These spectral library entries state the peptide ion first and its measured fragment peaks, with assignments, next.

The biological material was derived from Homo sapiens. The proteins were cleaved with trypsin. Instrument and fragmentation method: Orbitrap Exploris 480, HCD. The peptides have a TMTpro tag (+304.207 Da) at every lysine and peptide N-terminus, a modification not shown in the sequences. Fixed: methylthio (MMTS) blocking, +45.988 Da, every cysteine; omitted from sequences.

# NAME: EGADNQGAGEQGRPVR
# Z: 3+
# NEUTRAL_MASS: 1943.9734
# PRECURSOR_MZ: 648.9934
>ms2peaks
112.087; 124 (imm. R-NH3),
115.087; 71,
116.071; 57,
157.109; 72 (y1-H2O),
158.093; 102 (y1-NH3),
169.133; 92,
175.119; 999 (y1),
186.088; 66 (int. QG),
187.072; 131 (int. AD),
226.083; 77,
230.078; 122 (int. DN),
230.171; 94,
243.109; 64 (int. NQ),
311.209; 64,
354.214; 181 (y3-NH3),
356.715; 130 (y6^2+),
358.136; 86 (int. DNQ),
371.241; 686 (y3),
434.258; 213 (b1),
469.168; 53,
488.738; 66,
491.279; 295 (b2),
510.315; 64 (y4-NH3),
513.776; 77 (y10^2+),
534.322; 76 (a3),
544.306; 57 (b3-H2O),
556.321; 64,
562.316; 334 (b3),
567.336; 251 (y5-NH3),
569.292; 67 (y11-NH3^2+),
577.805; 61 (y11^2+),
626.314; 123 (y12-NH3^2+),
634.827; 711 (y12^2+),
670.401; 68,
677.343; 564 (b4),
695.395; 275 (y6-NH3),
712.422; 151 (y6),
742.385; 69,
747.859; 56 (y15-NH3^2+),
756.369; 197 (y15^2+),
791.385; 148 (b5),
824.438; 108 (y7-NH3),
838.455; 88,
856.465; 78,
858.414; 63,
870.445; 100,
881.459; 452 (y8-NH3),
883.919; 80,
884.415; 139,
892.430; 61,
892.927; 269,
893.428; 385,
898.483; 81 (y8),
952.498; 199 (y9-NH3),
966.513; 100,
969.526; 54 (y9),
984.525; 63,
1009.518; 489 (y10-NH3),
1026.545; 139 (y10),
1120.556; 68,
1137.576; 115 (y11-NH3),
1251.623; 156 (y12-NH3),
1366.643; 90 (y13-NH3),
1494.707; 121 (y15-NH3)
END
Certainty: firm

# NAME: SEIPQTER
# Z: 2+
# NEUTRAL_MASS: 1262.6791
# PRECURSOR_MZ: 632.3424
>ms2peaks
110.071; 225,
112.051; 54,
112.087; 77 (imm. R-NH3),
115.087; 146,
116.071; 114,
147.077; 54,
158.092; 164 (y1-NH3),
175.119; 807 (y1),
198.124; 74,
212.103; 63,
215.140; 41,
226.119; 422,
226.668; 60,
230.171; 228,
231.098; 99,
233.180; 118,
248.195; 43,
269.124; 71,
287.135; 46 (y2-NH3),
304.162; 84 (y2),
305.215; 118 (whole tag),
309.157; 82 (int. PQT-H2O),
327.167; 129 (int. PQT),
370.174; 63,
388.183; 111 (y3-NH3),
392.247; 112 (b1),
405.210; 80 (y3),
433.273; 122,
438.198; 58,
455.225; 65,
456.209; 140 (int. PQTE),
473.237; 89,
493.295; 100 (a2),
521.290; 661 (b2),
533.336; 56,
561.332; 182,
570.289; 93,
578.255; 51,
588.299; 56,
595.285; 57,
596.268; 83,
606.379; 122 (a3),
613.294; 518 (y5-NH3),
630.321; 376 (y5),
634.373; 490 (b3),
726.380; 51 (y6-NH3),
743.404; 444 (y6),
872.444; 75 (y7),
952.238; 41,
959.480; 52,
1016.507; 50,
1034.524; 113,
1064.543; 49,
1085.532; 124,
1088.543; 93,
1090.546; 128,
1091.542; 249,
1102.551; 450,
1103.552; 999,
1106.560; 427,
1107.563; 600,
1108.570; 761,
1132.555; 66,
1137.572; 45
END
Certainty: firm